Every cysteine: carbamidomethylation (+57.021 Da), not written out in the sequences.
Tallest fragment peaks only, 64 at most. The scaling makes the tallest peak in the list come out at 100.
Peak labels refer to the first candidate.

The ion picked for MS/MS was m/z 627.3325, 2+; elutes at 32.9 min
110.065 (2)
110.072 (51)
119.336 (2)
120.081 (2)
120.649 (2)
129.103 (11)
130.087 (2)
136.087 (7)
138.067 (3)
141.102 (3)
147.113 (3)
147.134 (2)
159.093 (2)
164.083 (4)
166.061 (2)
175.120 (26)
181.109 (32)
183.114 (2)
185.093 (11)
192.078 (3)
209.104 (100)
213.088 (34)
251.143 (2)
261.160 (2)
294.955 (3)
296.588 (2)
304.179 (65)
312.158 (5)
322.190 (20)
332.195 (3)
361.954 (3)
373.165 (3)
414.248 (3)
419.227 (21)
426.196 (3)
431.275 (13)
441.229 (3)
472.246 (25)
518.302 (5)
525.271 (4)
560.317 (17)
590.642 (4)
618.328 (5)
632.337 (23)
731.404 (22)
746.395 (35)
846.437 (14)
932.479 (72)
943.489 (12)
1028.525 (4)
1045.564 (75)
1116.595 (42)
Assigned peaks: 175.120 = y_1 +R | 431.275 = y_3 +QK | 560.317 = y_4 +E | 746.395 = y_5 +W | 932.479 = y_6 +W | 1045.564 = y_7 +I | 1116.595 = y_8 +A | 209.104 = b_2 +HA | 322.190 = b_3 +I | 414.248 = y_3-NH3 | 304.179 = b_3-H2O | 181.109 = a_2 | 618.328 = p-H2O 2+ | 373.165 = int WW | 110.072 = imm(H) | 159.093 = imm(W)
Candidates:
1. HAIWWEQKR, probability 0.99
From protein: Fermitin family homolog 3 (FERMT3, Q86UX7)
Position in protein: 62-70
Taxon: Homo sapiens
Observed mass: 1252.650 Da
Order taken from the database: Q7-K8

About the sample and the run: Organism of origin: Homo sapiens. The method of fragmentation was HCD.